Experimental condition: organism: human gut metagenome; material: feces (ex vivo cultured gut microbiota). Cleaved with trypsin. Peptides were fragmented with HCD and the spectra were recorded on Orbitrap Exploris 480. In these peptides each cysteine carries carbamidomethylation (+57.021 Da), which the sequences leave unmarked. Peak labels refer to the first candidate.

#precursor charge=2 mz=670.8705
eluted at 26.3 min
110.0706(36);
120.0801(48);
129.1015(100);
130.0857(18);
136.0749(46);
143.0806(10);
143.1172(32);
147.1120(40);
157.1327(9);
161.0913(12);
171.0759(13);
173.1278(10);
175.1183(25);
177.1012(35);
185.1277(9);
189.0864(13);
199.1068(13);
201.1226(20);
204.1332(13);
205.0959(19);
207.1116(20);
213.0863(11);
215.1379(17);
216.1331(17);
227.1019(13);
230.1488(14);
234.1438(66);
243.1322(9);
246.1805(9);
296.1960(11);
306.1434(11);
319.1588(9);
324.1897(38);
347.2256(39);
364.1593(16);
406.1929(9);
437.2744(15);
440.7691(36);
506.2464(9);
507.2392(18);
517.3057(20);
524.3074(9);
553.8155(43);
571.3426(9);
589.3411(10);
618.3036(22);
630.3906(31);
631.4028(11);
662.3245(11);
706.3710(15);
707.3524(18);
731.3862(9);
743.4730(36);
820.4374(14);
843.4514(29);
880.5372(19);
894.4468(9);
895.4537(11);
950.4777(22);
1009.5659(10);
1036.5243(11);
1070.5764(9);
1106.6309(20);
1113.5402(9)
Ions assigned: 175.12 (y1); 517.31 (y4); 630.39 (y5); 743.47 (y6); 880.54 (y7); 440.77 (y7^2); 1009.57 (y8); 1106.63 (y9); 553.82 (y9^2); 589.34 (y10^2); 207.11 (a2); 364.16 (int(PEH)); 110.07 (imm(H)); 136.07 (imm(Y))
Interpretation: YAPEHLIIQTR
Chance of being right: 99%
Next best: none found
PTMs: none
Chemical formula: C61H97N17O17
Error: +1.2 ppm
Backbone bonds with an ion: 8 of 10
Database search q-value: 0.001
Measured neutral mass: 1339.726 Da